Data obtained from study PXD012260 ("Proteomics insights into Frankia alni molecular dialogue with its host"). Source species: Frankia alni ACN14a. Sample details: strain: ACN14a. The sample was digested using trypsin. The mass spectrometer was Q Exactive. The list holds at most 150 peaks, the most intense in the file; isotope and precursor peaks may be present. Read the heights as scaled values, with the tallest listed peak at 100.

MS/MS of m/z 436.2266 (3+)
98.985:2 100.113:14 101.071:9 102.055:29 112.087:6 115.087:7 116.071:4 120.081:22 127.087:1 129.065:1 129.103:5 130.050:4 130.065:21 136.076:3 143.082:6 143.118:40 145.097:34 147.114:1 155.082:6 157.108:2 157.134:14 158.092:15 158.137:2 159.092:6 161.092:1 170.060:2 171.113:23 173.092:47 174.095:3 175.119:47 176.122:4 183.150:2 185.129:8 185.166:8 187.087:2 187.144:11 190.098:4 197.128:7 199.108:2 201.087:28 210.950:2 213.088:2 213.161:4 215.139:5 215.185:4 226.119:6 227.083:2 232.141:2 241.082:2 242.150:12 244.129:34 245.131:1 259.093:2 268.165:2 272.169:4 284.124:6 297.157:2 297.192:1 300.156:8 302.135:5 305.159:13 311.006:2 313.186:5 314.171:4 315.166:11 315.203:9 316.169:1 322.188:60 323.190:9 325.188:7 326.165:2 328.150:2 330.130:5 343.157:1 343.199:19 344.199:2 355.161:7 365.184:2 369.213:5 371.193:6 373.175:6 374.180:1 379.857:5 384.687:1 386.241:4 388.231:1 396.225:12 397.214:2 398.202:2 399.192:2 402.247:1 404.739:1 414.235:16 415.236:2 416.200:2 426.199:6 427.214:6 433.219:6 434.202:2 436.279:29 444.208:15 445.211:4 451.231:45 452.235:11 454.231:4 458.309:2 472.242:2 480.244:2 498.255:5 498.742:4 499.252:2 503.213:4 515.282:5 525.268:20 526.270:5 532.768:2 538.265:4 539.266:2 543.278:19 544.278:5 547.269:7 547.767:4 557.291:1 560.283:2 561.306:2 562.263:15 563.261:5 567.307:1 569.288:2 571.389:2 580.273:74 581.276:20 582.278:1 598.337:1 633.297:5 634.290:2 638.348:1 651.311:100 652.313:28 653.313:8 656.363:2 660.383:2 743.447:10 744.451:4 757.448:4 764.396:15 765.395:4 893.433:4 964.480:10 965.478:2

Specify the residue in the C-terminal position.
R, arginine.

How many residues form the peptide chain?
12 residues in total.

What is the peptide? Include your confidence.
TAAVAEIAEEFR
Conf.: confident, 99%

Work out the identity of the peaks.
651.311: y5, 580.273: y4, 322.188: y2, 175.119: y1, 173.092: b2, 451.231: y3, 143.118: internal AV-CO, 244.129: b3, 145.097: a2, 102.055: immonium E, 652.313: y5 iso1, 201.087: internal AE, 171.113: internal AV, 120.081: immonium F, 581.276: y4 iso1, 525.268: b6-H2O, 543.278: b6, 343.199: b4, 414.235: b5, 562.263: y4-H2O, 158.092: y1-NH3, 764.396: y6, 157.134: internal IA-CO, 305.159: y2-NH3, 242.150: internal AAV, 396.225: b5-H2O, 452.235: y3 iso1, 964.480: y8, 323.190: y2 iso1, 315.203: a4, 300.156: internal VAE, 185.129: internal IA, 653.313: y5 iso2, 325.188: b4-H2O, 115.087: internal AA-CO, 112.087: immonium R-NH3, 143.082: internal AA, 226.119: y3++, 433.219: y3-H2O, 371.193: internal AVAE, 155.082: b2-H2O, 633.297: y5-H2O, 544.278: b6 iso1, 313.186: internal AAVA, 526.270: b6-H2O iso1, 330.130: internal AEE, 563.261: y4-H2O iso1, 515.282: a6, 314.171: internal AEI, 386.241: a5, 765.395: y6 iso1, 893.433: y7, 176.122: y1 iso1, 174.095: b2 iso1, 965.478: y8 iso1, 634.290: y5-NH3, 157.108: y1-H2O, 415.236: b5 iso1, 434.202: y3-NH3, 344.199: b4 iso1, 259.093: internal EE, 656.363: b7, 241.082: internal EE-H2O, 158.137: internal IA-CO iso1, 638.348: b7-H2O, 245.131: b3 iso1, 582.278: y4 iso2

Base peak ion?
That's y5 at m/z 651.311, in other words the last 5 residues (AEEFR), charge 1+.

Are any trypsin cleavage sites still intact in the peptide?
No.

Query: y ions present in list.
y1, y2, y3, y4, y5, y6, y7 and y8.